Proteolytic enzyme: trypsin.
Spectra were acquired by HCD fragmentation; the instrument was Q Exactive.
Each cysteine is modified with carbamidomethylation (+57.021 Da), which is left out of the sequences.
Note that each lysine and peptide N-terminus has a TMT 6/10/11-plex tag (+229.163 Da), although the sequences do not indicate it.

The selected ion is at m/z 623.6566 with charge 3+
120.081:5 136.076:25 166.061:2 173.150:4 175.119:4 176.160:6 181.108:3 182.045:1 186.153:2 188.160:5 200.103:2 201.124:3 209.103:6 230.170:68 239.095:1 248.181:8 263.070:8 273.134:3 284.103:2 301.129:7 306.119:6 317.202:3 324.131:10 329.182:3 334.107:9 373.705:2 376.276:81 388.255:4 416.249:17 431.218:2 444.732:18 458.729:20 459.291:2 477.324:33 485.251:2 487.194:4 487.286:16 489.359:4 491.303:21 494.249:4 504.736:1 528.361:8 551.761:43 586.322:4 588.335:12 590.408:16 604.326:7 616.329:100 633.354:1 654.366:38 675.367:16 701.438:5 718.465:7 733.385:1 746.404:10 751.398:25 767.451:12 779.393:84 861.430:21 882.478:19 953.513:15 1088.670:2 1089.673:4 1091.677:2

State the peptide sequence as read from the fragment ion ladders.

The neutral mass is 1867.948 Da for the 3+ precursor at m/z 623.6566.

y ions: C-terminus first, starting mass water plus a proton (19.018):
y1 376.276: +357.258 = K(+229.16)
y2 491.303: +115.027 = D
y3 654.366: +163.063 = Y
y4 767.451: +113.085 = L/I
y5 882.478: +115.027 = D
y6 953.513: +71.035 = A
Going from the last y ion to the whole peptide (MH+): 915.44 = unidentified residues

Start at 1.007 (a proton) and follow the b series from the N-terminus:
b1 416.249: +415.242 = W with the terminal +229.16
b2 487.286: +71.037 = A
b3 616.329: +129.043 = E
b4 779.393: +163.064 = Y

b 779.393 plus y 953.513 differs from the neutral mass plus two protons by 137.06 = H

The match is the peptide WAEYHADIYDK. Its calculated mass is 1867.951 Da. The steps do not tell L from I, so the letters chosen there are not shown by the ladders.

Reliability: very strong
Ions assigned: 376.276 -> y(1)+; 491.303 -> y(2)+; 654.366 -> y(3)+; 767.451 -> y(4)+; 882.478 -> y(5)+; 953.513 -> y(6)+; 416.249 -> b(1)+; 487.286 -> b(2)+; 616.329 -> b(3)+; 779.393 -> b(4)+; 458.729 -> b(5)++; 494.249 -> b(6)++; 551.761 -> b(7)++; 388.255 -> a(1)+; 459.291 -> a(2)+; 588.335 -> a(3)+; 751.398 -> a(4)+; 181.108 -> internal HA-CO; 209.103 -> internal HA; 273.134 -> internal YH-CO; 301.129 -> internal YH; 324.131 -> internal HAD; 487.194 -> internal YHAD; 136.076 -> imm. Y; 230.170 -> tag ion